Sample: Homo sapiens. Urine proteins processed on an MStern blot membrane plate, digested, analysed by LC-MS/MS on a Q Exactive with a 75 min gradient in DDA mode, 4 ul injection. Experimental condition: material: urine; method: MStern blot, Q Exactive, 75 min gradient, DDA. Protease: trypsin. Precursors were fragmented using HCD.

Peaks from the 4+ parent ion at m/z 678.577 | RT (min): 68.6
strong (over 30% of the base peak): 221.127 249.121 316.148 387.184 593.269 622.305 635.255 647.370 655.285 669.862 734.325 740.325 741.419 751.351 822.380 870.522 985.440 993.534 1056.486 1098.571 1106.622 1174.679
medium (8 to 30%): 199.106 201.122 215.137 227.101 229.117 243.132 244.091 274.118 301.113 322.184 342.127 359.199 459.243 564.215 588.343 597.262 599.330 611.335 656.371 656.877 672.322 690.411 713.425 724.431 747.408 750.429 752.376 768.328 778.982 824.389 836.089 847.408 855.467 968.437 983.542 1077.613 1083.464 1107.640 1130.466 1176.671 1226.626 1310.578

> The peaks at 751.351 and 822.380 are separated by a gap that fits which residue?
The spacing of 71.029 matches alanine (A), whose residue mass is 71.037.

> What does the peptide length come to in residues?
It contains 23 residues.

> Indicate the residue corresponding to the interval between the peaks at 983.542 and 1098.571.
Difference 115.029, in line with aspartate (D) (residue mass 115.027).

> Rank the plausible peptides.
GSVLRVELEDWAGNEAYAEYHFR - 99%

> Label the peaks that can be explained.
{"301.11": "internal GNE", "322.18": "y2", "459.24": "y3", "593.27": "y9²⁺", "622.31": "y4", "713.43": "a7", "734.33": "y5-NH3", "741.42": "b7", "751.35": "y5", "822.38": "y6", "968.44": "y7-NH3", "983.54": "b9", "985.44": "y7", "1056.49": "y8", "1098.57": "b10"}

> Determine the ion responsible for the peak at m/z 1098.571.
The ion b10 accounts for m/z 1098.571: the first 10 residues (GSVLRVELED), charge 1+.

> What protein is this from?
Fibrinogen alpha chain (FGA, P02671), residues 721 to 743.

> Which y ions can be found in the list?
y2, y3, y4, y5, y6, y7, y8 and y9.

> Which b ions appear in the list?
b7, b9 and b10.